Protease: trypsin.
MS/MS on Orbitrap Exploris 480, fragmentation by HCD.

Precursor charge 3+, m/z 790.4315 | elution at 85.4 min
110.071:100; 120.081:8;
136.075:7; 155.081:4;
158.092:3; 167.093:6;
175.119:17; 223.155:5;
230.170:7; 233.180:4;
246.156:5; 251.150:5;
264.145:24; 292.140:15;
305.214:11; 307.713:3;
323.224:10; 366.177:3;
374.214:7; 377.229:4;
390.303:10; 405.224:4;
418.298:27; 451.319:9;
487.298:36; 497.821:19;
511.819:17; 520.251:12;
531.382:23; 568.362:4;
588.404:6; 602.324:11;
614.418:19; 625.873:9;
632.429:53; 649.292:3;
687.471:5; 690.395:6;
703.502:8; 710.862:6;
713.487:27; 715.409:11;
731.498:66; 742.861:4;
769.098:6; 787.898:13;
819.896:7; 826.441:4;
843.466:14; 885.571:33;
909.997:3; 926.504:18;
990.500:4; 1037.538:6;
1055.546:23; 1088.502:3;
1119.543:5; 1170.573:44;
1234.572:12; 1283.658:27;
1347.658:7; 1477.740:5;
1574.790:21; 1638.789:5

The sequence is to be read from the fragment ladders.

Taking the precursor at m/z 790.4315 with its charge of 3+, we get a neutral mass of 2368.273 Da.

For the y series, read from the C-terminus and start from water plus a proton (19.018):
y1 175.119: +156.101 = R
y2 246.156: +71.037 = A
y3 374.214: +128.058 = Q
y4 487.298: +113.084 = L/I
y5 602.324: +115.026 = D
y6 715.409: +113.085 = L/I
y7 843.466: +128.057 = Q
y8 990.500: +147.034 = M(+15.99)
y9 1119.543: +129.043 = E
y10 1234.572: +115.029 = D
y11 1347.658: +113.086 = L/I
y? 1638.789: +291.131 = perhaps Q + Y (order unknown)
End of the y ladder to MH+: 730.49 = a gap, not read here

b ions: N-terminus first, starting mass one proton (1.007):
b1 418.298: +417.291 = L/I with the terminal +304.21
b2 531.382: +113.084 = L/I
b3 632.429: +101.047 = T
b4 731.498: +99.069 = V
b6 885.571: +154.073 = perhaps G + P (order unknown)

The complement of y 1347.658 lies 137.06 from b 885.571: H

So far the sequence reads [TMTpro]-LLTV[154.073 Da]HLDEM[Oxidation]QLDLQAR, with masses in place of the unread parts. I and L are not distinguished.

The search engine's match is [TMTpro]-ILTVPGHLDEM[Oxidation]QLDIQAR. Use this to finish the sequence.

Gap 154.073 -> PG (154.074)
The peptide's calculated mass is 2368.275 Da.

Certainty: very strong
Fragment matches: H immonium 110.071, PG internal 155.081, y(1)-NH3 158.092, y(1) 175.119, HL-CO internal 223.155, y(2) 246.156, HL internal 251.150, PGH internal 292.140, intact tag 305.214, HLD internal 366.177, y(3) 374.214, a(1) 390.303, PGHL internal 405.224, b(1) 418.298, y(4) 487.298, b(7)++ 511.819, PGHLD internal 520.251, b(2) 531.382, b(8)++ 568.362, y(5) 602.324, b(3)-H2O 614.418, b(9)++ 625.873, b(3) 632.429, PGHLDE internal 649.292, b(10)++ 690.395, a(4) 703.502, y(12)-CH4SO++ 710.862, b(4)-H2O 713.487, y(6) 715.409, b(4) 731.498, y(12)++ 742.861, precursor-CH4SO+++ 769.098, y(14)-CH4SO++ 787.898, y(14)++ 819.896, y(7)-NH3 826.441, y(7) 843.466, b(6) 885.571, y(8)-CH4SO 926.504, y(8) 990.500, y(9)-CH4SO 1055.546, y(9) 1119.543, y(10)-CH4SO 1170.573, y(10) 1234.572, y(11)-CH4SO 1283.658, y(11) 1347.658, y(13)-CH4SO 1477.740, y(14)-CH4SO 1574.790, y(14) 1638.789